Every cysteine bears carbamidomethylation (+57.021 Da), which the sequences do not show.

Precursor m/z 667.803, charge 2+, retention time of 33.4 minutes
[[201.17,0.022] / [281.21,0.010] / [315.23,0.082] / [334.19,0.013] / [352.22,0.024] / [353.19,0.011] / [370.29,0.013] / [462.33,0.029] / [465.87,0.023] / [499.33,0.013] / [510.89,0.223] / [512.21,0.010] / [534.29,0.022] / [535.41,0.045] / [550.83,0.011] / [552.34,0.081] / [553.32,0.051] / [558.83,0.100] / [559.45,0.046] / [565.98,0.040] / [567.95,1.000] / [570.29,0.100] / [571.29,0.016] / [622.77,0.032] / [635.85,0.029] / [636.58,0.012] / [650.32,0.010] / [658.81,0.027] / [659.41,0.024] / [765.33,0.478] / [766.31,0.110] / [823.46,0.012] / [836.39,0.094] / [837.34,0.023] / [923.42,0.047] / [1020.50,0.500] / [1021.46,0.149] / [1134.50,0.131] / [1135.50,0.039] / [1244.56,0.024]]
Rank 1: TVNPSAPRCM(ox)W
Est. probability: 99%
Next best: none
Matched intensity: 90% | Species: Homo sapiens | Peptide ends: one end was not made by the enzyme | Order not shown by the fragments: T1-V2, P7-R8
Annotated peaks:
[[201.17,0.022] = b(2) / [281.21,0.010] = ? / [315.23,0.082] = b(3) / [334.19,0.013] = y(2)-H2O / [352.22,0.024] = y(2) / [353.19,0.011] = ? / [370.29,0.013] = ? / [462.33,0.029] = y(7)^2 / [465.87,0.023] = ? / [499.33,0.013] = b(5) / [510.89,0.223] = y(8)^2 / [512.21,0.010] = y(3) / [534.29,0.022] = ? / [535.41,0.045] = ? / [550.83,0.011] = ? / [552.34,0.081] = b(6)-H2O / [553.32,0.051] = ? / [558.83,0.100] = y(9)-H2O^2 / [559.45,0.046] = ? / [565.98,0.040] = b(10)^2 / [567.95,1.000] = y(9)^2 / [570.29,0.100] = b(6) / [571.29,0.016] = b(6)+i / [622.77,0.032] = ? / [635.85,0.029] = ? / [636.58,0.012] = ? / [650.32,0.010] = ? / [658.81,0.027] = parent-H2O^2 / [659.41,0.024] = ? / [765.33,0.478] = y(5) / [766.31,0.110] = y(5)+i / [823.46,0.012] = b(8) / [836.39,0.094] = y(6) / [837.34,0.023] = y(6)+i / [923.42,0.047] = y(7) / [1020.50,0.500] = y(8) / [1021.46,0.149] = y(8)+i / [1134.50,0.131] = y(9) / [1135.50,0.039] = y(9)+i / [1244.56,0.024] = ?]

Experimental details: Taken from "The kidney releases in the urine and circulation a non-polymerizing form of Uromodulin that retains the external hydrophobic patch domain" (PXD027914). The sample is from Homo sapiens. Protein digestion was performed with chymotrypsin. Dissociation method: CID. MS2 resolution: low (0.5 m/z tolerance).